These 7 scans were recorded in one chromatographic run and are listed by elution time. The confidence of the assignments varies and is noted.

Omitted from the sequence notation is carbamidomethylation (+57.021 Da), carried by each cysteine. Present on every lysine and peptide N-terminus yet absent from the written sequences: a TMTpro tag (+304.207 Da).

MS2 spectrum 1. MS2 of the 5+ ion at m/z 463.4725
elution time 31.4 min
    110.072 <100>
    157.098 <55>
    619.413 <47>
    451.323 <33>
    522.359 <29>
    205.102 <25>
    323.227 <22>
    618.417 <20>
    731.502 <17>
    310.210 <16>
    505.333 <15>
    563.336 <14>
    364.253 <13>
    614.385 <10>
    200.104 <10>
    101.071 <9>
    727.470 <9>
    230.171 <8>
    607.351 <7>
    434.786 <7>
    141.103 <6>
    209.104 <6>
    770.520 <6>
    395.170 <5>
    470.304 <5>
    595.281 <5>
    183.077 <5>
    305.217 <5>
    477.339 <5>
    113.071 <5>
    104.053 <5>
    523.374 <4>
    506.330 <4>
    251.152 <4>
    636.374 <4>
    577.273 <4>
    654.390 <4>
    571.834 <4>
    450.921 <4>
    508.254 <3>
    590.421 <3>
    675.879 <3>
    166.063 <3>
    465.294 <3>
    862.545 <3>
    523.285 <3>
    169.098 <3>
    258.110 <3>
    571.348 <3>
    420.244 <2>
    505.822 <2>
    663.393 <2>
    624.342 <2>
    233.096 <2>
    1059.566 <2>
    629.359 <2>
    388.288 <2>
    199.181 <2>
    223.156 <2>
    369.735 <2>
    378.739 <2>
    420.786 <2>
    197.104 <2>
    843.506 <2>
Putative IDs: {"TMSLILHAADISHPAK": "firm"}
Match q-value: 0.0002
From protein: Dual specificity calcium/calmodulin-dependent 3',5'-cyclic nucleotide phosphodiesterase 1A (Pde1a, Q61481)
Precursor neutral mass: 2312.326 Da
Fragment matches: 451.323 (y1), 522.359 (y2), 619.413 (y3), 310.210 (y3 2+), 378.739 (y4 2+), 843.506 (y5), 571.834 (y8 2+), 607.351 (y9 2+), 675.879 (y10 2+), 450.921 (y10 3+), 624.342 (b3), 505.333 (y2-NH3), 141.103 (int PA-CO), 169.098 (int PA), 209.104 (int HA), 223.156 (int LH-CO), 251.152 (int LH), 258.110 (int AAD), 395.170 (int HAAD), 104.053 (immonium M), 110.072 (immonium H), 305.217 (tag ion)

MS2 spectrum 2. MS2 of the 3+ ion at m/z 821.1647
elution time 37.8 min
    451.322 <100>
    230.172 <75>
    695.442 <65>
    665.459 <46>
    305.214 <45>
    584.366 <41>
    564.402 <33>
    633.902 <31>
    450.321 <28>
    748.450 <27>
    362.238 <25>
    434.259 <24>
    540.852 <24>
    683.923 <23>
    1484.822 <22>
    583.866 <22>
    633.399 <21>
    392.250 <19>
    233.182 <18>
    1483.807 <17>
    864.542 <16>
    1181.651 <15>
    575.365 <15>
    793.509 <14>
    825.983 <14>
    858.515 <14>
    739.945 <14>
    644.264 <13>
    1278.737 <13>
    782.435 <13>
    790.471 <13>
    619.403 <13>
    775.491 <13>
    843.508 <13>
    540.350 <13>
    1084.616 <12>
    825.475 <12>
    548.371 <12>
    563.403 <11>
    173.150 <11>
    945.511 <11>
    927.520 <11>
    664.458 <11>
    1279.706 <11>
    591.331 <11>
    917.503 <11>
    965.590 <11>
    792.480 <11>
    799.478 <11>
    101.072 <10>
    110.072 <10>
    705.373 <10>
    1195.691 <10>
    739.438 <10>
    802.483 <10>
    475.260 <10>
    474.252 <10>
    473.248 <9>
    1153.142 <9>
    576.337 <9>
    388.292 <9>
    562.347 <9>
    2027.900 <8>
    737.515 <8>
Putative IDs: {"KITESVTETAQTIK": "firm"}
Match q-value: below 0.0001
From protein: Synapse-associated protein 1 (Syap1, Q9D5V6)
Precursor neutral mass: 2460.472 Da
Fragment matches: 451.322 (y1), 564.402 (y2), 665.459 (y3), 793.509 (y4), 864.542 (y5), 965.590 (y6), 1195.691 (y8), 737.515 (b1), 540.852 (b4 2+), 584.366 (b5 2+), 633.902 (b6 2+), 799.478 (b9 2+), 775.491 (y4-H2O), 575.365 (b5-H2O 2+), 739.945 (b8-H2O 2+), 790.471 (b9-H2O 2+), 825.983 (b10-H2O 2+), 101.072 (immonium Q), 305.214 (tag ion)

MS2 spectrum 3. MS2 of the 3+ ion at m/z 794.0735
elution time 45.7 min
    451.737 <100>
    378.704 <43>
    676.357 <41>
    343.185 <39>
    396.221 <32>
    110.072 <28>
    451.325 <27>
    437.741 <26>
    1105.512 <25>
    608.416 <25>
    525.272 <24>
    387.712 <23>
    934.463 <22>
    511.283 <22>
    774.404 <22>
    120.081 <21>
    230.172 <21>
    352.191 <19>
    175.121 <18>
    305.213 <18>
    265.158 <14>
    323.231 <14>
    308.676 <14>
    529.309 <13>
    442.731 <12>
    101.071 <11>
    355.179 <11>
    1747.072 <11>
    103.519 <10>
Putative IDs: {"SHSSAQFLIGDQEPWAFR": "firm"}
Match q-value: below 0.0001
From protein: Protein O-GlcNAcase (Oga, Q9EQQ9)
Precursor neutral mass: 2379.199 Da
Fragment matches: 175.121 (y1), 676.357 (y5), 1105.512 (y9), 529.309 (b2), 265.158 (b2 2+), 308.676 (b3 2+), 352.191 (b4 2+), 774.404 (b5), 387.712 (b5 2+), 451.737 (b6 2+), 525.272 (b7 2+), 343.185 (b4-H2O 2+), 378.704 (b5-H2O 2+), 442.731 (b6-H2O 2+), 355.179 (int PWA), 101.071 (immonium Q), 110.072 (immonium H), 120.081 (immonium F)

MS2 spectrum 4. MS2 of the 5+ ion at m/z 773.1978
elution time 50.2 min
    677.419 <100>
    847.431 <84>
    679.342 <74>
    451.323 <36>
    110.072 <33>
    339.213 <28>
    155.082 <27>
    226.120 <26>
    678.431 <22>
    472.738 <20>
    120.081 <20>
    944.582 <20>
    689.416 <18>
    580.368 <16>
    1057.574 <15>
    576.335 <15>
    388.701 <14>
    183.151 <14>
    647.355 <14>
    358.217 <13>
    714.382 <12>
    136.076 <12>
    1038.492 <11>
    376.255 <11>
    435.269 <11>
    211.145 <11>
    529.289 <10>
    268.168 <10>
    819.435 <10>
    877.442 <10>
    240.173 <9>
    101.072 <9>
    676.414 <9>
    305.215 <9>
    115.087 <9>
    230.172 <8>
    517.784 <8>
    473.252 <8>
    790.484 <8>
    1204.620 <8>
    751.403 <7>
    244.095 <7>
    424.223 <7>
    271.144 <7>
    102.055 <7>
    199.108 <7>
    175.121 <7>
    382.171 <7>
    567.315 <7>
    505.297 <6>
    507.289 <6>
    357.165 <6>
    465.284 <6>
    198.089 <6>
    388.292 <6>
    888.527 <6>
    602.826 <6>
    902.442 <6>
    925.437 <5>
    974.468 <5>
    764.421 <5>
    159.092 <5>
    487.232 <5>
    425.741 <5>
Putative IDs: {"AMGDPAPIFLSDGTAAAQCPMGASAPQPGLPEK": "good"}
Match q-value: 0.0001
From protein: Rho GTPase-activating protein 32 (Arhgap32, Q811P8)
Precursor neutral mass: 3860.953 Da
Fragment matches: 451.323 (y1), 580.368 (y2), 677.419 (y3), 339.213 (y3 2+), 944.582 (y6), 376.255 (b1), 507.289 (b2), 679.342 (b4), 847.431 (b6), 1057.574 (b8), 1204.620 (b9), 576.335 (y8-H2O 2+), 819.435 (a6), 155.082 (int PG), 183.151 (int PI-CO), 211.145 (int PI), 226.120 (int PQ), 268.168 (int PGL), 271.144 (int AAQ), 358.217 (int PIF), 101.072 (immonium Q), 102.055 (immonium E), 120.081 (immonium F), 305.215 (tag ion)

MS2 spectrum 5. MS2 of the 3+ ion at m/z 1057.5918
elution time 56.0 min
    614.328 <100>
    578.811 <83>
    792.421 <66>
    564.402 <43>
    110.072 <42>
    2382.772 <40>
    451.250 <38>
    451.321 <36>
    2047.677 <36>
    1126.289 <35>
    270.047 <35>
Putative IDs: {"MAAVDHINAVLQEGDPENTLLALK": "tentative"}
Precursor neutral mass: 3169.754 Da
Fragment matches: 451.321 (y1), 564.402 (y2), 792.421 (b5), 578.811 (b8 2+), 614.328 (b9 2+), 110.072 (immonium H)

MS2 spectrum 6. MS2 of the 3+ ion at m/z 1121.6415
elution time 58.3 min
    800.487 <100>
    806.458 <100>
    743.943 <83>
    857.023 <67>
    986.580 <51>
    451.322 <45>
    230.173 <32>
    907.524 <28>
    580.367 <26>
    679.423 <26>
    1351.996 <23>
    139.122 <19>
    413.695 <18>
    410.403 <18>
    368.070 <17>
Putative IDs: {"ICKPLHELIMQLLEETPEEK": "good"}
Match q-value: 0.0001
From protein: Platelet-activating factor acetylhydrolase IB subunit alpha2 (Pafah1b2, Q61206)
Precursor neutral mass: 3361.903 Da
Fragment matches: 451.322 (y1), 580.367 (y2), 806.458 (y4), 907.524 (y5), 679.423 (b6 2+), 743.943 (b7 2+), 800.487 (b8 2+), 857.023 (b9 2+), 986.580 (b11 2+)

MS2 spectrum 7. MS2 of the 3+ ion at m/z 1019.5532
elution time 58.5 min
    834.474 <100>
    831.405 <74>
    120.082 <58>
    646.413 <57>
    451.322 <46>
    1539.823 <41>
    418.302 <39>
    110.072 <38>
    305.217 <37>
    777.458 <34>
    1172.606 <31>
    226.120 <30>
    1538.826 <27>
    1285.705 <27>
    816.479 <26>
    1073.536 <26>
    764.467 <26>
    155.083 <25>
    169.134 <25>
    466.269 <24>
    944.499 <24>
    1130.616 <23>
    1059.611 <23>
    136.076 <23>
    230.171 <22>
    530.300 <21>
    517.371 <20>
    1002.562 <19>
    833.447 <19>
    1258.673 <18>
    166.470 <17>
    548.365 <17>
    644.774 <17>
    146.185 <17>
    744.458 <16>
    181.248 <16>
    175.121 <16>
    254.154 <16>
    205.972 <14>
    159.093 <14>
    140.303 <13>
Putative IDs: {"LVEMGPAGAQFLGPVIVEIPHFGSMR": "firm"}
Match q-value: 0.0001
From protein: Ankyrin-3 (Ank3, G5E8K5)
Precursor neutral mass: 3055.638 Da
Fragment matches: 175.121 (y1), 831.405 (y7), 944.499 (y8), 1073.536 (y9), 1172.606 (y10), 1285.705 (y11), 1538.826 (y14), 418.302 (b1), 517.371 (b2), 646.413 (b3), 777.458 (b4), 834.474 (b5), 1002.562 (b7), 1059.611 (b8), 1130.616 (b9), 1258.673 (b10), 816.479 (b5-H2O), 155.083 (int GP), 226.120 (int GPA), 254.154 (int GPV), 110.072 (immonium H), 120.082 (immonium F), 305.217 (tag ion), 1539.823 (y14 isotope)

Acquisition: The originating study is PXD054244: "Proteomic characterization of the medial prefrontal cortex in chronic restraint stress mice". Sample source (organism): Mus musculus. Conditions of this sample: material: medial prefrontal cortex. Peptides were produced with trypsin as the protease. Mass spectrometer used: Orbitrap Fusion Lumos.